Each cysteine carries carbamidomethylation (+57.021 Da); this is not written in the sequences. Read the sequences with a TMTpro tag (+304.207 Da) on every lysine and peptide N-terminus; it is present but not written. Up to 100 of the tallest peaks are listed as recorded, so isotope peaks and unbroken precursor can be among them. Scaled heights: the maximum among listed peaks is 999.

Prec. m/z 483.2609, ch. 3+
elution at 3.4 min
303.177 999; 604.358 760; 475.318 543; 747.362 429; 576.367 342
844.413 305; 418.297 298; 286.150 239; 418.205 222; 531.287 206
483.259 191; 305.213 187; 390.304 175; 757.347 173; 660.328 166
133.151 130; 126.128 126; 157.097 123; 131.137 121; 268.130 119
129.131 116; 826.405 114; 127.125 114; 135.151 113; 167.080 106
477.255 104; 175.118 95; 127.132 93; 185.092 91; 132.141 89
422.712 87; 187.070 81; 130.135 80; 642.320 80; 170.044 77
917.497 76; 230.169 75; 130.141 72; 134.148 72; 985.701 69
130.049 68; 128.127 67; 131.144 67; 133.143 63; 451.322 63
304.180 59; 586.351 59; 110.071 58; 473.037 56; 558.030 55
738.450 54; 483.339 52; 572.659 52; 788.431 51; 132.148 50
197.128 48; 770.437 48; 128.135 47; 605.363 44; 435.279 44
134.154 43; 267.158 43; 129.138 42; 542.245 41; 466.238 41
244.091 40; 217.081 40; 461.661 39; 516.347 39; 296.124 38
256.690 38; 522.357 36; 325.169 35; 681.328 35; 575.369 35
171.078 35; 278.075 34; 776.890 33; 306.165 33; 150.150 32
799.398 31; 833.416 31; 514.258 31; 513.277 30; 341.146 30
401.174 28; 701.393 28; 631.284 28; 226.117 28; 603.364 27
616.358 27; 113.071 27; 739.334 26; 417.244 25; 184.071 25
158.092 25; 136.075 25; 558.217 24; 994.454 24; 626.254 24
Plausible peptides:
- LGEPSEIDQR 99%
Chemical formula: C55[13C]7H103N15[15N]2O22; Mass error: -2.1 ppm; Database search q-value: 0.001
Annotation:
303.18	y2
604.36	b3
475.32	b2
747.36	y6
576.37	a3
844.41	y7
418.30	b1
286.15	y2-17
418.21	y3
531.29	y4
483.26	precursor^3
305.21	whole tag
390.30	a1
660.33	y5
133.15	reporter ion
126.13	reporter ion
157.10	int PS-28
131.14	reporter ion
129.13	reporter ion
826.41	y7-18
127.13	reporter ion
135.15	reporter ion
167.08	int PS-18
477.26	precursor-18^3
175.12	y1
127.13	reporter ion
185.09	int PS
132.14	reporter ion
422.71	y7^2
187.07	int GE
130.14	reporter ion
642.32	y5-18
917.50	b6
130.14	reporter ion
134.15	reporter ion
128.13	reporter ion
131.14	reporter ion
133.14	reporter ion
304.18	y2 isotope
586.35	b3-18
132.15	reporter ion
770.44	b5-18
128.14	reporter ion
605.36	b3 isotope
134.15	reporter ion
129.14	reporter ion
542.25	int PSEID
244.09	int DQ
217.08	int SE
514.26	y4-17
513.28	y4-18
401.17	y3-17
158.09	y1-17

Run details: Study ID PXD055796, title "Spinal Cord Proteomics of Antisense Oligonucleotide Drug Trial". The biological material was derived from Homo sapiens. Conditions of this sample: run type: fraction series; material: spinal cord tissue; extract: high-pH reversed-phase peptide fraction; fraction: 43. Proteolysis: trypsin. Spectra were acquired by HCD fragmentation; the instrument was Orbitrap Astral.